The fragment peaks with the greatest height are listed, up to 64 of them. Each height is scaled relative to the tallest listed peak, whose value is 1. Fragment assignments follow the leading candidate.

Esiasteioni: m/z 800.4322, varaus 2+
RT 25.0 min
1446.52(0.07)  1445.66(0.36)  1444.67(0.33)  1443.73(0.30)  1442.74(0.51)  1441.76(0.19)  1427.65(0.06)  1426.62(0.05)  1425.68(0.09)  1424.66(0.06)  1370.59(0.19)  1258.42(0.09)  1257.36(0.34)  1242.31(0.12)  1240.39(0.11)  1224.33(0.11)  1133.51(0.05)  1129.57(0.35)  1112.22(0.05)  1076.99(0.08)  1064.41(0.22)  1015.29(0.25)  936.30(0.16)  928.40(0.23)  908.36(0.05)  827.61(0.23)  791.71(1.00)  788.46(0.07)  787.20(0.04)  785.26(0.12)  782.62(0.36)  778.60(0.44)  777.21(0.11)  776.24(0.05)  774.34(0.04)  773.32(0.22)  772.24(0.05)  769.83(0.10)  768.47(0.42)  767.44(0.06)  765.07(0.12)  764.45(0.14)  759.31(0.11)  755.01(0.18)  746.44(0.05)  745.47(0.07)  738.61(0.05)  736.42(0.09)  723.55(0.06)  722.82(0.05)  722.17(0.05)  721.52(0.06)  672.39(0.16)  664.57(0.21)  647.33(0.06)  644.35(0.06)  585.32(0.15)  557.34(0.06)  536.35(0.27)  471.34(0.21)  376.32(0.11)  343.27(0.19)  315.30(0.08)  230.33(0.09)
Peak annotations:
  376.32 y1
  536.35 y2
  664.57 y3
  827.61 y4
  928.40 y5
  1015.29 y6
  1129.57 y7
  1257.36 y8
  343.27 b1
  471.34 b2
  585.32 b3
  672.39 b4
  773.32 b5
  936.30 b6
  1064.41 b7
  1224.33 b8
  647.33 y3-NH3
  315.30 a1
  557.34 a3
  644.35 a4
  745.47 a5
  791.71 precursor-H2O 2+
  774.34 b5 13C
  1258.42 y8 13C
Plausible peptides:
1) [TMT6plex]-LQNSTYQC[Carbamidomethyl]K[TMT6plex] (prob. 0.99)
Molecular formula: C63[13C]8H116N16[15N]2O21S
Calculated mass: 1598.8492 Da
Error: +0.4 ppm
Intensity explained: 47%
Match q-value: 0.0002
Taxon: Homo sapiens
Neutral mass: 1598.850 Da

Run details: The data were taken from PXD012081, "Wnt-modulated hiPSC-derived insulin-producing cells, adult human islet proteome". The sample was taken from Homo sapiens. Conditions of this sample: run type: fraction series; material: hiPSC-derived pancreatic endocrine cells and adult pancreatic islets (mixed in TMT pool); extract: basic pH reversed-phase peptide fraction. Proteolysis: trypsin. Acquisition details: instrument Orbitrap Fusion, fragmentation CID. Fragments were measured at unit resolution, so match them within 0.5 m/z.